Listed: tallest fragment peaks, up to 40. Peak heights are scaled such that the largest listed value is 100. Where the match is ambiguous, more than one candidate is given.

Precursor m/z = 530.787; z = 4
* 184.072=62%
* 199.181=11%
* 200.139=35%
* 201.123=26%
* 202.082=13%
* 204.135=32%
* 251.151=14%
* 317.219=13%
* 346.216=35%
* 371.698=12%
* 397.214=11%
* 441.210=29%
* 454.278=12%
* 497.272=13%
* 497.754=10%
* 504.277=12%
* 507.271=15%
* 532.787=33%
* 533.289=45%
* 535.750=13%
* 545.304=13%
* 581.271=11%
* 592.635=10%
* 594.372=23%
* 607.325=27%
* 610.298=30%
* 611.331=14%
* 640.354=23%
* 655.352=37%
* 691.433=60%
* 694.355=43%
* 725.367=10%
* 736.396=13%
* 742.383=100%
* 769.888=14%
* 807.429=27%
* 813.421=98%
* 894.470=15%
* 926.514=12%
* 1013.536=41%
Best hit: (+43.01)-SAVADKHELLSLASSNHLGK (confident)
Chemical formula: C90H150N28O31; Intensity explained: 56%; Cleavages seen: 13 of 19; Protein match: Eukaryotic translation initiation factor 3 subunit H (EIF3H, O15372); Position in protein: 222-241; Protein's organism: Homo sapiens; Neutral mass: 2119.119 Da; Order not fixed by the main ion series: S1-A2, A4-D5, K6-E8, S15-N16, G19-K20
Peaks accounted for:
204.135: y2
317.219: y3
454.278: y4
655.352: y6
742.383: y7
371.698: y7^2
813.421: y8
926.514: y9
1013.536: y10
507.271: y10^2
545.304: y15^3
607.325: y17^3
640.354: y18^3
202.082: b2
441.210: b8^2
497.754: b9^2
725.367: y7-NH3
184.072: b2-H2O
201.123: internal LS
251.151: internal HL

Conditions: Species of origin: Homo sapiens. Conditions of this sample: run type: fraction series; material: cell lysate tryptic digest; method: 2D SCX-RP UHPLC-MS/MS, short gradients; fraction: SCX 100 mM salt step. Digestion of the proteins employed trypsin. The method of fragmentation was HCD.